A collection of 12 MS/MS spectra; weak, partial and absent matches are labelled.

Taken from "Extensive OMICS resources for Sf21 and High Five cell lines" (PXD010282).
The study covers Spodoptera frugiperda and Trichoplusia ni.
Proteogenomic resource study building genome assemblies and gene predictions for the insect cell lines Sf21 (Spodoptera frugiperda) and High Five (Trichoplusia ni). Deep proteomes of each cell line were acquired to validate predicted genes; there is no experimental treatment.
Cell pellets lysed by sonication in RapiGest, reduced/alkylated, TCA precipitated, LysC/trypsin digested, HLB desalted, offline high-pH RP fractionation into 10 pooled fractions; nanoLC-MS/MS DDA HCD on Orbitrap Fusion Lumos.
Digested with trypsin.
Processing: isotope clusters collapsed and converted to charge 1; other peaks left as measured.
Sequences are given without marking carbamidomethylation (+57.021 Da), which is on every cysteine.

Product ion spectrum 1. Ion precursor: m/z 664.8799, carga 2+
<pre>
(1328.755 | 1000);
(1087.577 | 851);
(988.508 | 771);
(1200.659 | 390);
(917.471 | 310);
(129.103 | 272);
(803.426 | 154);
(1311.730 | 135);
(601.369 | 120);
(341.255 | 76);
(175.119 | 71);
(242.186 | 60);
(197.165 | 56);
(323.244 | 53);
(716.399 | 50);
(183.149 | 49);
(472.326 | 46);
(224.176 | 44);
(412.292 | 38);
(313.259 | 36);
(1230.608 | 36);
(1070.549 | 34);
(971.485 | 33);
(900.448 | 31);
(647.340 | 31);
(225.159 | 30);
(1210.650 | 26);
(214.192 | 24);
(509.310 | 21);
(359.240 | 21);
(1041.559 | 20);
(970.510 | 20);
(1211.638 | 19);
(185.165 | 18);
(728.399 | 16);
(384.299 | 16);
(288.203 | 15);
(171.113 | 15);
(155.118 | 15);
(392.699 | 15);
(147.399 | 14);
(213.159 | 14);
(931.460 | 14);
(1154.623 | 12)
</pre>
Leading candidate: KLVANSDELALR - 0.99
Mass error: -0.5 ppm
Peak annotations: 1328.76: parent; 1087.58: y10; 988.51: y9; 1200.66: y11; 917.47: y8; 803.43: y7; 601.37: y5; 341.26: b3; 175.12: y1; 242.19: b2; 323.24: b3-H2O; 716.40: y6; 472.33: y4; 224.18: b2-H2O; 412.29: b4; 313.26: a3; 1070.55: y10-NH3; 971.49: y9-NH3; 900.45: y8-NH3; 225.16: b2-NH3; 214.19: a2; 509.31: b5-NH3; 359.24: y3; 1041.56: b10; 185.17: LV-CO internal; 728.40: b7; 384.30: a4; 288.20: y2; 171.11: VA internal; 213.16: LV internal

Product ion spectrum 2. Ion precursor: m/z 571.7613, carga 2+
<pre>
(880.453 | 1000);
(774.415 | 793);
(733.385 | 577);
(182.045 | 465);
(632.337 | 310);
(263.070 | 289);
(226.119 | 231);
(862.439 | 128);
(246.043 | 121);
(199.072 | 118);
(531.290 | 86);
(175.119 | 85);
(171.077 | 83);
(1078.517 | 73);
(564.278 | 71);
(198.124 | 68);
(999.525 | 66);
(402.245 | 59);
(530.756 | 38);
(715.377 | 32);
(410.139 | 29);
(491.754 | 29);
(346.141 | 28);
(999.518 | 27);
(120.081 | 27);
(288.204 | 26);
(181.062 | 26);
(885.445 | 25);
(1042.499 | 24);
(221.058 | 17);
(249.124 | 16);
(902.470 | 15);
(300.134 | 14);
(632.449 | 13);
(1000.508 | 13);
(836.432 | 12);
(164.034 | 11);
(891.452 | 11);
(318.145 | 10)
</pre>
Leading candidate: DM[Oxidation]FTTENIR - 0.99
Mass error: +0.6 ppm
Peak annotations: 880.45: y7; 733.39: y6; 632.34: y5; 263.07: b2; 862.44: y7-H2O; 199.07: b2-CH4SO; 531.29: y4; 175.12: y1; 402.25: y3; 715.38: y6-H2O; 410.14: b3; 346.14: b3-CH4SO; 120.08: immonium F; 288.20: y2; 249.12: FT internal

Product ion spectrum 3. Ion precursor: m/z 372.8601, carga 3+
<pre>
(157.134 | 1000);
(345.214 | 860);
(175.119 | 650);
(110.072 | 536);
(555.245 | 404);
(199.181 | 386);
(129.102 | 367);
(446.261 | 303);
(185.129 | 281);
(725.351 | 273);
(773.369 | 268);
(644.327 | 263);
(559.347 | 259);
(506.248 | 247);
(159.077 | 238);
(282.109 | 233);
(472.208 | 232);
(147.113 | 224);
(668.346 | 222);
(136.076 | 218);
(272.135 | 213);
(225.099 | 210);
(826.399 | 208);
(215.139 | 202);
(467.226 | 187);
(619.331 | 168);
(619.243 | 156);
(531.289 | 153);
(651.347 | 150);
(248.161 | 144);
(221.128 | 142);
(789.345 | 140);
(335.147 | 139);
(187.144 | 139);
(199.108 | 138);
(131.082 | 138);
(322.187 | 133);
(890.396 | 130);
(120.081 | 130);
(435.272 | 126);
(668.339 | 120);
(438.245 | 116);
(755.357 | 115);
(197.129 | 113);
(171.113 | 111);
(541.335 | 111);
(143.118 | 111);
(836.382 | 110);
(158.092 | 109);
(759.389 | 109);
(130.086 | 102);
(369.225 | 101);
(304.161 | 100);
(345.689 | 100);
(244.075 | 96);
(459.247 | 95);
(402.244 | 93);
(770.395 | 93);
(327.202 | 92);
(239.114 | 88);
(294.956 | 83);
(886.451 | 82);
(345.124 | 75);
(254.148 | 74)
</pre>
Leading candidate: LLTGLM[Oxidation]HCR - 0.99
Mass error: +0.4 ppm
Peak annotations: 175.12: y1; 110.07: immonium H; 555.25: y4-CH4SO; 199.18: a2; 725.35: y6-CH4SO; 472.21: y3; 826.40: y7-CH4SO; 619.24: y4; 789.35: y6; 335.15: y2; 890.40: y7; 158.09: y1-NH3

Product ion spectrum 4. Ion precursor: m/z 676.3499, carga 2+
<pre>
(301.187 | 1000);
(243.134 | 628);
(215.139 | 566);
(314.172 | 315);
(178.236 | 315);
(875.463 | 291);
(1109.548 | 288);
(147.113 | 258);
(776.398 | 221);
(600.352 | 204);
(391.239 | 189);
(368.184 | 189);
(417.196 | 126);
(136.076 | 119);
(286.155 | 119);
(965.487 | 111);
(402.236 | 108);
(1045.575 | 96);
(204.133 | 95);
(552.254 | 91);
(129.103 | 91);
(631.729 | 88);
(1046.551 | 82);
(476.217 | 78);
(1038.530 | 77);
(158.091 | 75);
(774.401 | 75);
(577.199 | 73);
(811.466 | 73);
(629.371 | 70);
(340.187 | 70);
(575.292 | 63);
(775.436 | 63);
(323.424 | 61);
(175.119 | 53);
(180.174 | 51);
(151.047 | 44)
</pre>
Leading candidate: LEAYVM[Oxidation]NLTPGK - 0.99
Mass error: -0.1 ppm
Peak annotations: 301.19: y3; 243.13: b2; 215.14: a2; 314.17: b3; 875.46: y8; 1109.55: y10; 147.11: y1; 776.40: y7; 136.08: immonium Y; 402.24: y4; 1045.58: y10-CH4SO; 204.13: y2; 129.10: y1-H2O; 476.22: M[Oxidation]NLT internal; 1038.53: y9; 811.47: y8-CH4SO; 629.37: y6

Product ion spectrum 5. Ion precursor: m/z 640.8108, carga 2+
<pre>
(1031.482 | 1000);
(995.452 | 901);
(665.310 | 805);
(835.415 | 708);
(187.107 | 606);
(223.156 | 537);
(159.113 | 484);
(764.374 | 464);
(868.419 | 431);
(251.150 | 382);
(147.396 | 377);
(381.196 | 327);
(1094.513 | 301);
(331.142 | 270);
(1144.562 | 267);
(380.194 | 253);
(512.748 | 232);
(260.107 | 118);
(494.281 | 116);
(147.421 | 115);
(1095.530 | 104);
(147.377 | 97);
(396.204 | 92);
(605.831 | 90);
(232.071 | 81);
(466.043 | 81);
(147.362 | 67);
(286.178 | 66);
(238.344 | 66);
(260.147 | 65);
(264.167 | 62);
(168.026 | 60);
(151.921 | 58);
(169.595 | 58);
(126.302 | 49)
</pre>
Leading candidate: SVVCAVGSSATDK - 0.90
Mass error: -0.6 ppm
Peak annotations: 995.45: y10; 665.31: y7; 835.42: y9; 187.11: b2; 159.11: a2; 764.37: y8; 1094.51: y11; 331.14: VCA internal; 260.11: VC internal; 286.18: b3

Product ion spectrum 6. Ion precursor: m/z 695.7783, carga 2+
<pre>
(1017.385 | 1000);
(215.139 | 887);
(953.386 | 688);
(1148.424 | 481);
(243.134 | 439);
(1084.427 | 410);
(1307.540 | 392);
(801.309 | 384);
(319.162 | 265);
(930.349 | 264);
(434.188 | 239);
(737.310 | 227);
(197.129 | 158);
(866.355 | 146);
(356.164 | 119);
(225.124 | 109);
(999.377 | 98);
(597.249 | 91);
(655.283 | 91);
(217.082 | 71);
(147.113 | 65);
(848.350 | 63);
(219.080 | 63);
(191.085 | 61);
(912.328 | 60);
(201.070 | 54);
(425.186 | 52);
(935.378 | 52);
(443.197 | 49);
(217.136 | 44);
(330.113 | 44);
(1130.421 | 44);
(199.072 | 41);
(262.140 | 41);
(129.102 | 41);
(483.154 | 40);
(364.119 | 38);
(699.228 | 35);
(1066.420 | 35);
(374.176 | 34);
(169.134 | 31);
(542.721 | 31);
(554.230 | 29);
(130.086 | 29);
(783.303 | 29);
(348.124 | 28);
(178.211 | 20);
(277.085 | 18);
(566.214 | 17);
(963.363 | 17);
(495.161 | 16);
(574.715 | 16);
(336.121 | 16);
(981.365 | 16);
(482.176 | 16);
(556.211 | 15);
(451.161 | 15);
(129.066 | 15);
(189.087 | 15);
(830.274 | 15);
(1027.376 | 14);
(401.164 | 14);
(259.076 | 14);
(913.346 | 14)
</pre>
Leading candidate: ELMSEM[Oxidation]GYDGDK - 0.99
Mass error: -0.6 ppm
Peak annotations: 1017.39: y9; 215.14: a2; 953.39: y9-CH4SO; 1148.42: y10; 243.13: b2; 1084.43: y10-CH4SO; 801.31: y7; 319.16: y3; 930.35: y8; 434.19: y4; 737.31: y7-CH4SO; 866.36: y8-CH4SO; 356.16: b3-H2O; 225.12: b2-H2O; 999.38: y9-H2O; 597.25: y5; 217.08: SE internal; 147.11: y1; 219.08: MS internal; 191.09: MS-CO internal; 201.07: MS-H2O internal; 443.20: b4-H2O; 330.11: MSE-H2O internal; 1130.42: y10-H2O; 199.07: SE-H2O internal; 262.14: y2; 129.10: y1-H2O; 483.15: M[Oxidation]GYD internal; 364.12: SEM[Oxidation] internal; 374.18: b3; 542.72: y10-CH4SO++; 130.09: y1-NH3; 783.30: y7-H2O; 348.12: MSE internal; 277.09: EM[Oxidation] internal; 495.16: MSEM[Oxidation] internal; 574.72: y10++; 336.12: GYD internal; 189.09: SE-CO internal; 259.08: EM[Oxidation]-H2O internal

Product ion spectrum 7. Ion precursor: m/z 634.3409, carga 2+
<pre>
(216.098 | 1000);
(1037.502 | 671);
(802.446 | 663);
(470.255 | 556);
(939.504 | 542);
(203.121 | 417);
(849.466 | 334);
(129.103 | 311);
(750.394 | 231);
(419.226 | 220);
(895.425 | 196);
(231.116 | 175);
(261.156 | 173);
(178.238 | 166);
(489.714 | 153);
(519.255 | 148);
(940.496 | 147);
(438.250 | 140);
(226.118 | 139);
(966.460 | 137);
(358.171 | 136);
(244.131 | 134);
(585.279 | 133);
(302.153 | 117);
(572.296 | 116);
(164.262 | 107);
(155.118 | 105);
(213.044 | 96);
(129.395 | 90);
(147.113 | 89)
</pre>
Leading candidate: SQIHGNIVSANK - 0.99
Mass error: -0.6 ppm
Peak annotations: 216.10: b2; 802.45: y8; 470.26: y9++; 939.50: y9; 849.47: b8; 129.10: y1-H2O; 750.39: b7; 419.23: y4; 261.16: y2; 244.13: y2-NH3; 147.11: y1

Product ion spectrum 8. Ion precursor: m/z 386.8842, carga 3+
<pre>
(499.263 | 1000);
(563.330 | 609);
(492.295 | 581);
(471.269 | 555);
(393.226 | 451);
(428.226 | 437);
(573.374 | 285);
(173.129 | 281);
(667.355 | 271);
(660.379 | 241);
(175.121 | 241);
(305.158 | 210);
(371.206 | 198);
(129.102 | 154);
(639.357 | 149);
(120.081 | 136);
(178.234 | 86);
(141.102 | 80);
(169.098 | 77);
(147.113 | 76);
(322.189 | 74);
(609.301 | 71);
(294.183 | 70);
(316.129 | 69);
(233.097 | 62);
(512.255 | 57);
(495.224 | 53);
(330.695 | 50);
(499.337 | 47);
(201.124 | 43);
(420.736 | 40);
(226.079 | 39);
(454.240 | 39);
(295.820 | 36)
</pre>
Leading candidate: RVDGAPAVAFR - 0.99
Mass error: +0.2 ppm
Peak annotations: 499.26: b5; 563.33: y5; 492.30: y4; 471.27: a5; 393.23: y3; 428.23: b4; 667.36: b7; 660.38: y6; 175.12: y1; 305.16: y2-NH3; 371.21: b3; 639.36: a7; 120.08: b2-NH3++; 141.10: AP-CO internal; 169.10: AP internal; 322.19: y2; 330.70: y6++

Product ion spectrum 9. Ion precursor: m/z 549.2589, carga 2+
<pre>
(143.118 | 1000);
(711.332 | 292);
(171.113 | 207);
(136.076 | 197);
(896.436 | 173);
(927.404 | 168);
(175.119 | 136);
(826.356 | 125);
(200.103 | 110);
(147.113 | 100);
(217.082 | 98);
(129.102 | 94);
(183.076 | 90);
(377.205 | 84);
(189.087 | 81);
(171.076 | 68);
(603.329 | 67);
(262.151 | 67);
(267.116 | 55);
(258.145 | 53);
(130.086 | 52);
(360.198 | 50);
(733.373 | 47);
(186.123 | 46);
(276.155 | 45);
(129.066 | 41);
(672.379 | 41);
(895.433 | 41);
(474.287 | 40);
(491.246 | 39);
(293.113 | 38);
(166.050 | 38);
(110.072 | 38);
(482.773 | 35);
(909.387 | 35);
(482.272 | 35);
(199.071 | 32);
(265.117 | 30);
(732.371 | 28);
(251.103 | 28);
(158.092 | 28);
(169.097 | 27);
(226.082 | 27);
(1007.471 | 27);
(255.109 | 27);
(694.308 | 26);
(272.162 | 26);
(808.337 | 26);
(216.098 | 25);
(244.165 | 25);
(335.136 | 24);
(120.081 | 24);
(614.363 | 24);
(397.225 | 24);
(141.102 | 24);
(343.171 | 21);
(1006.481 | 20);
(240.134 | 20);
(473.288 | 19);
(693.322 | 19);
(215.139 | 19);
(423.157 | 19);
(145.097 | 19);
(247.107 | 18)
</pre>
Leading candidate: GITDYGNTEK - 0.99
Mass error: -0.4 ppm
Peak annotations: 143.12: a2; 711.33: y6; 171.11: b2; 136.08: immonium Y; 927.40: y8; 826.36: y7; 147.11: y1; 217.08: TD internal; 129.10: y1-H2O; 377.21: y3; 189.09: TD-CO internal; 258.15: y2-H2O; 130.09: y1-NH3; 276.16: y2; 491.25: y4; 909.39: y8-H2O; 199.07: TD-H2O internal; 694.31: y6-NH3; 272.16: b3; 216.10: NT internal; 244.17: a3; 335.14: YGN internal; 693.32: y6-H2O; 215.14: IT internal

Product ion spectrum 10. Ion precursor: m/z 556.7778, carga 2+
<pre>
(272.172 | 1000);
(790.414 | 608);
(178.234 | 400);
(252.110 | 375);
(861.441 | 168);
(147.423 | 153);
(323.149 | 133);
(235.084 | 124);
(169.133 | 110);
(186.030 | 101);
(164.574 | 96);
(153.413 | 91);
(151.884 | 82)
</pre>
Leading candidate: NHAPGAAEAFK - 0.60 or another sequence or form - 0.40
Peak annotations: 790.41: y8; 252.11: b2; 861.44: y9; 323.15: b3; 235.08: b2-NH3

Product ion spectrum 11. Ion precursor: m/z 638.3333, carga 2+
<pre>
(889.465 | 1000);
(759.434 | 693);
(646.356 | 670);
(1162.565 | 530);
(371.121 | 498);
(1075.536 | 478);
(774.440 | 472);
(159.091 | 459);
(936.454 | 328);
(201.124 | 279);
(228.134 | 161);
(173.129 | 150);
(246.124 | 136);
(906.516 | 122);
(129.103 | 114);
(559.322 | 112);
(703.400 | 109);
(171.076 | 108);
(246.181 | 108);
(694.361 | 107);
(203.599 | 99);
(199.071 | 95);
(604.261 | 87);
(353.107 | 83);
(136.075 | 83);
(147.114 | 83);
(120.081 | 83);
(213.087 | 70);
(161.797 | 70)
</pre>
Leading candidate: ISWDATLQDVK - 0.99
Mass error: +1.1 ppm
Peak annotations: 889.47: y8; 1162.57: y10; 1075.54: y9; 774.44: y7; 159.09: immonium W; 201.12: b2; 173.13: a2; 129.10: y1-H2O; 703.40: y6; 246.18: y2; 147.11: y1

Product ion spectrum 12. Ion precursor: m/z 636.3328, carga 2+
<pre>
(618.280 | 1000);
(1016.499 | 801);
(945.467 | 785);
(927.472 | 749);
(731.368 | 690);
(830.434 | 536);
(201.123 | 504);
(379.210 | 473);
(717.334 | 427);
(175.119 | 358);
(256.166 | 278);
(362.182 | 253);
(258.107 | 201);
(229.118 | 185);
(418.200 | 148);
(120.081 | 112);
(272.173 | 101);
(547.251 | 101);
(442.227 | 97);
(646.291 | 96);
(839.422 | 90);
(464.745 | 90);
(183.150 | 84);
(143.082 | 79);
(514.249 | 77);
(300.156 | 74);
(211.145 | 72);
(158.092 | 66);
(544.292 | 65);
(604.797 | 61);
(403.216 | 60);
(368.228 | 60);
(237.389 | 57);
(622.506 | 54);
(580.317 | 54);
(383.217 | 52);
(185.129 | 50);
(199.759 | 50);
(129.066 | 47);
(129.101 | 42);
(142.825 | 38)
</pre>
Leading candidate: AALADVLAEAGDR - 0.99
Mass error: -0.5 ppm
Peak annotations: 618.28: y6; 1016.50: y10; 945.47: y9; 731.37: y7; 830.43: y8; 175.12: y1; 256.17: b3; 258.11: EAG internal; 418.20: y4; 547.25: y5; 442.23: b5; 143.08: b2; 300.16: LAD internal; 158.09: y1-NH3; 185.13: AL internal; 129.07: AG internal